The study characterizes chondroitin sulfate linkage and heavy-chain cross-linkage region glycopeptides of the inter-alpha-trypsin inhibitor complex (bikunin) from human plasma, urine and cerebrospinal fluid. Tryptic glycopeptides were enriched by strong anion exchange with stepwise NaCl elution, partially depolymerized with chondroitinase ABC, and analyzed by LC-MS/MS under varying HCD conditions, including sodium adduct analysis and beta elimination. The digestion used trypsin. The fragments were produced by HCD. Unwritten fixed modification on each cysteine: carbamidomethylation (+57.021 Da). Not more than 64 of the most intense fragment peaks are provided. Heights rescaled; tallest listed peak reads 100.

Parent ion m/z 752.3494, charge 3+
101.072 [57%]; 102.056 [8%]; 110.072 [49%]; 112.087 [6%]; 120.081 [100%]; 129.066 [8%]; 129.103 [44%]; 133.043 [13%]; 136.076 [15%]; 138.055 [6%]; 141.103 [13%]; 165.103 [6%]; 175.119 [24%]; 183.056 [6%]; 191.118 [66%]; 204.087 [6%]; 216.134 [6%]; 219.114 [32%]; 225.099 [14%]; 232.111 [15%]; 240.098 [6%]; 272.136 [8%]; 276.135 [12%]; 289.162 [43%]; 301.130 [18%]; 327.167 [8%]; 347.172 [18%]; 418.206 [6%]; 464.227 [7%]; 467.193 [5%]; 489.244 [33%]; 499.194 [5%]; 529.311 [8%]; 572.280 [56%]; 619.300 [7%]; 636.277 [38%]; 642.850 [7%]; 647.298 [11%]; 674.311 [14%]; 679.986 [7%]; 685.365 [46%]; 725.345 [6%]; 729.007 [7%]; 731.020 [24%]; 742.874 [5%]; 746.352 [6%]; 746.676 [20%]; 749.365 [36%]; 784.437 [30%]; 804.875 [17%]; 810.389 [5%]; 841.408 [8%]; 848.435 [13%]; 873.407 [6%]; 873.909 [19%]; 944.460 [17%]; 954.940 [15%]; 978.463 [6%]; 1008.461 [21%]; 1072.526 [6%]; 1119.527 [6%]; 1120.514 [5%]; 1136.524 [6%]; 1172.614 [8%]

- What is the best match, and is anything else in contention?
  AFQYHSKEQQCVIM(ox)AENR
Assignment confidence: 0.99

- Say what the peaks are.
  175.119 y1; 289.162 y2; 418.206 y3; 489.244 y4; 636.277 y5; 749.365 y6; 848.435 y7; 1008.461 y8; 1136.524 y9; 804.875 y13(2+); 873.407 y14(2+); 954.940 y15(2+); 219.114 b2; 347.172 b3; 647.298 b5; 1119.527 b9; 810.389 b13(2+); 272.136 y2-NH3; 572.280 y5-CH4SO; 685.365 y6-CH4SO; 784.437 y7-CH4SO; 944.460 y8-CH4SO; 1072.526 y9-CH4SO; 841.408 y14-CH4SO(2+); 191.118 a2; 619.300 a5; 731.020 parent-CH4SO(3+); 746.352 parent-H2O(3+); 746.676 parent-NH3(3+); 216.134 int. SK; 225.099 int. HS; 276.135 int. FQ; 301.130 int. YH; 101.072 imm Q; 102.056 imm E; 110.072 imm H; 112.087 imm R-NH3; 120.081 imm F; 133.043 imm C(cam); 136.076 imm Y

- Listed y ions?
  y1, y2, y3, y4, y5, y6, y7, y8, y9, y13, y14 and y15.

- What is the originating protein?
  Plasminogen (PLG, P00747), residues 63 to 80; it is shared, with other genes numbering 1.

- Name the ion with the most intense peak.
  mz=120.081; ion=imm F; description=the immonium ion of phenylalanine